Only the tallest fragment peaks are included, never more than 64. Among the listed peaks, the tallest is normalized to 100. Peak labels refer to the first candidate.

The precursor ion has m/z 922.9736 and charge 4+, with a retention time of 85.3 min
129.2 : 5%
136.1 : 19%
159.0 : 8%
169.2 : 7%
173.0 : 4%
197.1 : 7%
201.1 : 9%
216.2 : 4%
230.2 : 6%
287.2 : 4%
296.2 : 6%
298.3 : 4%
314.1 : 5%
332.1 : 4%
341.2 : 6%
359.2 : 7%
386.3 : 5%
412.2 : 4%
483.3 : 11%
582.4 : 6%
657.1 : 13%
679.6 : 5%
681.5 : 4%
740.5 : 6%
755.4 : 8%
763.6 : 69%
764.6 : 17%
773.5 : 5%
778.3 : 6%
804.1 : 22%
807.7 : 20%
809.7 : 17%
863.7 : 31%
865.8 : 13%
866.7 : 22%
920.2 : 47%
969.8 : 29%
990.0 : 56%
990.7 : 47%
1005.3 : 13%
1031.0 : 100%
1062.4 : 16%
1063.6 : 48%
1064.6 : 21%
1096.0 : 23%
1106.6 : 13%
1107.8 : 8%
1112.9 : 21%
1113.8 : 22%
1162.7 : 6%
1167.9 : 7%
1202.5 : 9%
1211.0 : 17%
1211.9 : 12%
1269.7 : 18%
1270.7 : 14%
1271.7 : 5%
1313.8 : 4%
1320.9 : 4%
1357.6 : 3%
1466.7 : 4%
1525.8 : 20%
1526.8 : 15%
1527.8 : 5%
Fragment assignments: {"y11+": 1357.6, "y11++": 679.6, "y13+ +PA": 1525.8, "y13++": 763.6, "y15++ +TV": 863.7, "y16++ +I": 920.2, "y17++ +V": 969.8, "y18++ +A": 1005.3, "y19++ +N": 1062.4, "y20++ +T": 1112.9, "y22++ +PV": 1211.0, "y22+++": 807.7, "y24++ +GY": 1320.9, "y29+++": 1063.6, "b5++": 287.2, "b7+ +EA": 773.5, "b10+ +YLG": 1106.6, "b11+ +Y": 1269.7, "y1-H2O+": 129.2, "y2-H2O+": 230.2, "y27-H2O+++": 990.7, "b7-H2O+": 755.4, "imm. Y": 136.1, "b10+ isotope": 1107.8, "b11+ isotope": 1270.7, "y13+ isotope": 1526.8}
Possible identities:
- MKEIAEAYLGYPVTNAVITVPAYFNDSQRQATK | 0.90
Modifications: none; Formula: C166H258N42O51S; Bond coverage: 14 of 32; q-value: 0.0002; Species: Homo sapiens; Measured neutral mass: 3687.865 Da; Residues the ladder does not order: M1-I4, E6-A7, Y8-L9, P12-V13, T19-V20, P21-A22, Y23-K33

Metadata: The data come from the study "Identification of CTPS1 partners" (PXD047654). Source species: Homo sapiens. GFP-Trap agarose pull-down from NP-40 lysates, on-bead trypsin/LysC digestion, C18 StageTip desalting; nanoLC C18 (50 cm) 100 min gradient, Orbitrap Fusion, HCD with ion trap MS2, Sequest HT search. Recorded for this sample: strain: HEK293T; material: cells; extract: GFP-Trap immunoprecipitate, on-bead tryptic digest. Digestion enzyme: trypsin. Mass spectrometer: Orbitrap Fusion. Fragmentation method: HCD. Fragment m/z values are accurate only to about 0.5.